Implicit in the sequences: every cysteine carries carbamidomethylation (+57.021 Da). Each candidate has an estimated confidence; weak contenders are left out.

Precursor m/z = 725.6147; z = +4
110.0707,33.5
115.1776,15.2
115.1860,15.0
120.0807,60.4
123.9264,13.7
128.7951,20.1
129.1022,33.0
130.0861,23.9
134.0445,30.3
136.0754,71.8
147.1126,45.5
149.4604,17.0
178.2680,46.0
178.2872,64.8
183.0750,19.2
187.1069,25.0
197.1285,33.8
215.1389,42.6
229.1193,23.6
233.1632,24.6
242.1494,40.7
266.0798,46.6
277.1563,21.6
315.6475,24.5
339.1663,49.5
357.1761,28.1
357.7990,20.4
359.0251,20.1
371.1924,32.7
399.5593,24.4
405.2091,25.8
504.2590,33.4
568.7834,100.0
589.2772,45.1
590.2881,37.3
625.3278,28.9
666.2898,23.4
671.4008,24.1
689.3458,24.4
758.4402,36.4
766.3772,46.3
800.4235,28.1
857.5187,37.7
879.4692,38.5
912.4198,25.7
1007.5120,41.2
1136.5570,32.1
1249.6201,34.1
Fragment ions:
110.0707 immonium H
134.0445 y1
357.1761 int QID
371.1924 int EIQ
504.2590 b8++
568.7834 b9++
589.2772 y5
625.3278 b10++
689.3458 b11++
766.3772 b6
879.4692 b7
1007.5120 b8
1136.5570 b9
1249.6201 b10
Putative peptide: KLHEEEIQELQAQIQEQHVQIDVD, probability 90%
Elemental formula: C124H199N35O45
Monoisotopic mass: 2898.4359 Da
Precursor error: -2.1 ppm
Share of listed intensity explained: 34%
Bond coverage: 8 of 23
Protein match: Vimentin (VIM, P08670)
Species: Homo sapiens

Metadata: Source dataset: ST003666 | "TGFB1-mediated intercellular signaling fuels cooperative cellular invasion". Organism of origin: Homo sapiens. Sample conditions: material: conditioned medium; strain: follower subpopulation. Protease for the digest: trypsin. Fragmentation: HCD; instrument: Thermo Orbitrap Fusion Lumos Tribrid.